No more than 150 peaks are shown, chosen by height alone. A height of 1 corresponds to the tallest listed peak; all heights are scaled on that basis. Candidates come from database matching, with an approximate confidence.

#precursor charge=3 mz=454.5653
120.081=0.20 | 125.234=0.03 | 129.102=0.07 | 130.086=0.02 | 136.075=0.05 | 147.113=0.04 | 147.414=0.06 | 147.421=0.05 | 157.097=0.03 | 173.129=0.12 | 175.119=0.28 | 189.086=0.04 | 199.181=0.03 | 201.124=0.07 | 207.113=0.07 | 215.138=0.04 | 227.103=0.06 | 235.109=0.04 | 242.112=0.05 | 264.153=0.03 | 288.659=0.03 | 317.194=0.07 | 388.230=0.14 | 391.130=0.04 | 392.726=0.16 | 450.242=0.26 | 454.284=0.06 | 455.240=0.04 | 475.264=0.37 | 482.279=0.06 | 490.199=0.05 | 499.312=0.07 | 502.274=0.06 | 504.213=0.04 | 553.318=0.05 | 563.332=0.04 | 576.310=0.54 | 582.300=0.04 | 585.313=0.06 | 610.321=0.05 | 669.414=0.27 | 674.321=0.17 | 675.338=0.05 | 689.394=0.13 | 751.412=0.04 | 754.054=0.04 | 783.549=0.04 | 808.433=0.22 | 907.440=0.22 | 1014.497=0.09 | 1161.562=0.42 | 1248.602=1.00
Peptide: ISFDDDVAPARR
ID confidence: confident
Elemental formula: C58H92N18O20 | Calculated mass: 1360.6735 Da | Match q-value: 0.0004 | Precursor neutral mass: 1360.674 Da | Residues whose order the peaks leave open: V7-A8, P9-R11
Labelled peaks: 175.12 y1, 499.31 y4, 669.41 y6, 392.73 y7++, 450.24 y8++, 1014.50 y9, 1161.56 y10, 1248.60 y11, 201.12 b2, 482.28 y4-NH3, 553.32 y5-NH3, 173.13 a2, 207.11 internal-SF-CO, 235.11 internal-SF, 120.08 immonium F

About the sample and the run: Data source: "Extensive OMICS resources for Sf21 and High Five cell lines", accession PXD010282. Species in the dataset: Spodoptera frugiperda and Trichoplusia ni. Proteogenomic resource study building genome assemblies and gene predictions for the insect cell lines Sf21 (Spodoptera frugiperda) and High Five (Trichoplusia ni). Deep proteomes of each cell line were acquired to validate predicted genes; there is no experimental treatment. Sample conditions: strain: High Five; material: cells; extract: tryptic peptides, high pH reversed-phase prefractionated; method: MaxQuant Andromeda peak list, HCD FTMS. Cleavage enzyme: trypsin. Fragments with a clear isotope pattern were recalculated as singly charged ions.